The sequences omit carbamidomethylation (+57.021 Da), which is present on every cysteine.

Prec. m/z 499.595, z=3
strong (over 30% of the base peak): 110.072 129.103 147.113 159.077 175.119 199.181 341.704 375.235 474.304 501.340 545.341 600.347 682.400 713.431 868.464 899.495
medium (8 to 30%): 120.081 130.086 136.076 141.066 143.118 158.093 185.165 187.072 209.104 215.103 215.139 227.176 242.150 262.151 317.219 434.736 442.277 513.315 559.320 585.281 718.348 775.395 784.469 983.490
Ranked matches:
1. LLTGEDGEHAVLSR: 99%
Mods: none
Formula: C63H105N19O23
Theoretical neutral mass: 1495.7631 Da
Share of listed intensity explained: 60%
Bond coverage: 10 of 13
Source protein: UPF0355 protein SAV0387 (SAV0387, Q99WJ2)
Position in protein: 64-77
Taxon: Staphylococcus aureus
Neutral mass: 1495.763 Da
Explained peaks:
175.119,y1+
262.151,y2+
375.235,y3+
474.304,y4+
545.341,y5+
682.400,y6+
341.704,y6++
868.464,y8+
434.736,y8++
983.490,y9+
585.281,y11++
227.176,b2+
158.093,y1-NH3+
199.181,a2+
141.066,int TG-H2O
159.077,int TG
187.072,int GE
209.104,int HA
215.139,int LT
110.072,immonium H

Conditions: Sample from Staphylococcus aureus. Experimental condition: strain: SA191REV (sequence type 239); material: cells; medium: LB. The enzyme used for digestion was trypsin. Data acquired on Q Exactive HF.